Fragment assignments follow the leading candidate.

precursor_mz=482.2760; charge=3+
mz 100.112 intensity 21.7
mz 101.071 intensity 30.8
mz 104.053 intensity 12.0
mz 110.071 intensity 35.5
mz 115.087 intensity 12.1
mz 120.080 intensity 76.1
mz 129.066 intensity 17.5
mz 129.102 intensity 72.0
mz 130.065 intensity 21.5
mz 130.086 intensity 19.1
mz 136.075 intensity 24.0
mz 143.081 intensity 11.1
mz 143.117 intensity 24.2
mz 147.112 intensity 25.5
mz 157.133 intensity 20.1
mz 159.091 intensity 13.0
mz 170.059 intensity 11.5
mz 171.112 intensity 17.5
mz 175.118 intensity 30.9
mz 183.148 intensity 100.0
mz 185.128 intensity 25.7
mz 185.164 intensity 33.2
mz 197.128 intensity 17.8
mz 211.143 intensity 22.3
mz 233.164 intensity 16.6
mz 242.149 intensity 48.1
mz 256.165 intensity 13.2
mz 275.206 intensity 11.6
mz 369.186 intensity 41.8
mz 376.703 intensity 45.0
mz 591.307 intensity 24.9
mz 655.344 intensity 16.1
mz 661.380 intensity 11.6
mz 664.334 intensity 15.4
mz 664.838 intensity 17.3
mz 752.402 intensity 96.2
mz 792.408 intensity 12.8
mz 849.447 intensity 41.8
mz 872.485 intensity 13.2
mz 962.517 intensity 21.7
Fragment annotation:
* 147.112 = y1 +K
* 275.206 = y2 +K
* 661.380 = y6
* 849.447 = y8 +GM
* 962.517 = y9 +L
* 129.066 = b2 +GA
* 242.149 = b3 +L
* 129.102 = y1-H2O
* 130.086 = y1-NH3
* 101.071 = a2
* 256.165 = int ALA
* 104.053 = imm. M
Leading candidate: GALAAVLGMESVAKK
Chance of being right: 0.99
Next best: -
Modified residues: none
Elemental formula: C63H113N17O19S
Precursor mass error: -4.0 ppm
Explained intensity: 28%
Cleavages seen: 7 of 14
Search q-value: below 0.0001
Source protein: Carbamoyl phosphate synthase large chain (carB, A0A0K2GFT3)

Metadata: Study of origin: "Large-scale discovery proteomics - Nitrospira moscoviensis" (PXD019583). The sample comes from Nitrospira moscoviensis. Experimental condition: run type: fraction series; strain: M-1; genome: NZ_CP011801.1; material: cells; medium: NOB mineral salts medium with nitrite; setting: membrane bioreactor, steady state; extract: soluble protein fraction, high pH reversed-phase fractionated; fraction: high pH fraction 6. The proteins had been digested by trypsin. The peptides were measured on Q Exactive.